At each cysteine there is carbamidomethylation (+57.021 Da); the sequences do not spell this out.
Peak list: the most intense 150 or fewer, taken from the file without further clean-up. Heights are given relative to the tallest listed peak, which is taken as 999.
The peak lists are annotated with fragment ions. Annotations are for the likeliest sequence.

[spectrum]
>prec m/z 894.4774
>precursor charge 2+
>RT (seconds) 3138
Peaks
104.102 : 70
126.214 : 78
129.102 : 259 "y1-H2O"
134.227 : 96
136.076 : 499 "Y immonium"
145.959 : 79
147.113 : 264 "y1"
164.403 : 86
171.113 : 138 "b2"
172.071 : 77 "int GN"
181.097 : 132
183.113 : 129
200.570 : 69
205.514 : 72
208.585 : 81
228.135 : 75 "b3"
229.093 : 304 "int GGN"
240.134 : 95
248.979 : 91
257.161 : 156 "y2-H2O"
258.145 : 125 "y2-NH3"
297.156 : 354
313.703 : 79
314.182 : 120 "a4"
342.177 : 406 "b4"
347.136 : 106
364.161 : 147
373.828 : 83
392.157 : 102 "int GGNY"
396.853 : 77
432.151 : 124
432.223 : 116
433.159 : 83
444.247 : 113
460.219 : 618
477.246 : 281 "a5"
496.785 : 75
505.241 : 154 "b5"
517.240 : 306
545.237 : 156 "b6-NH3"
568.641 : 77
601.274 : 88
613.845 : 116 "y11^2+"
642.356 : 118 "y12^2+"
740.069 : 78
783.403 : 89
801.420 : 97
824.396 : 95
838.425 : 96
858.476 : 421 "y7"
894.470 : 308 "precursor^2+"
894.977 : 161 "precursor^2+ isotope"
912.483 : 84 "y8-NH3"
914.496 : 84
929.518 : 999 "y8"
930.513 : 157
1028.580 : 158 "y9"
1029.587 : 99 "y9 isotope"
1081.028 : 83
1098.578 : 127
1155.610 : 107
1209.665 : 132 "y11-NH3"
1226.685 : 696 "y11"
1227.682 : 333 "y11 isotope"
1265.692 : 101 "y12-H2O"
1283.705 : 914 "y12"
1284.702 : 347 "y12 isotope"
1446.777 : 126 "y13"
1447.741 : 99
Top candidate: LGGNYGPTVAVQREAQK
Estimated confidence: 99%
Runners-up: n/a
Molecular formula: C77H126N24O25
Monoisotopic mass: 1786.9326 Da
Precursor mass error: +4.3 ppm
Explained intensity: 64%
Protein: Branched-chain-amino-acid aminotransferase, mitochondrial (Bcat2, O35855)
Measured neutral mass: 1786.940 Da

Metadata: The biological material was derived from Mus musculus. Sample conditions: fraction: SAX fraction pH 11. Protease for the digest: trypsin. How were the ions fragmented? By HCD.